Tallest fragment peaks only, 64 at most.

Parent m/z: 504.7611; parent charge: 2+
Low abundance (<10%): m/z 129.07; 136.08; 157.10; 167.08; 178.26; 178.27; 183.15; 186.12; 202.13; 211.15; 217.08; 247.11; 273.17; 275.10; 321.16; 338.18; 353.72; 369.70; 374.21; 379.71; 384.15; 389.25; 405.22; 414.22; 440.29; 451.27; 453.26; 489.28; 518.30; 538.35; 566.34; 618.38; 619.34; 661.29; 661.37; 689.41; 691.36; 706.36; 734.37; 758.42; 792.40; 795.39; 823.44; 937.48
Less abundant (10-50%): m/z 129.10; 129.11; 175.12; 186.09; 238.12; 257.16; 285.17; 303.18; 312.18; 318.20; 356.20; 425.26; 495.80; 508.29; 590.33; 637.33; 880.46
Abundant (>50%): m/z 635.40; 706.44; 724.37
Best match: AGGVSEGIYR (almost certain, 99%)
Monoisotopic mass: 1007.5036 Da
Precursor mass error: +4.0 ppm
Intensity explained: 29%
Bonds covered: 9 of 9
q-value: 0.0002
Source protein: Purine nucleoside phosphorylase (RHE_CH03020, Q2K5U9)
Neutral mass: 1007.508 Da
Marked peaks:
175.12  y1
338.18  y2
451.27  y3
508.29  y4
637.33  y5
724.37  y6
823.44  y7
880.46  y8
937.48  y9
129.07  b2
186.09  b3
321.16  y2-NH3
706.36  y6-H2O
136.08  imm Y

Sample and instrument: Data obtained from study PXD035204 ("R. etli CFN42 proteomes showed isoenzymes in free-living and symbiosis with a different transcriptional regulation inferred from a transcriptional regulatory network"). Species: Rhizobium etli CFN 42. Sample conditions: strain: CFN42; material: bacteroids from root nodules; setting: symbiosis with Phaseolus vulgaris; time: 18 days post-inoculation. Cleavage enzyme: trypsin. Acquisition: HCD on LTQ.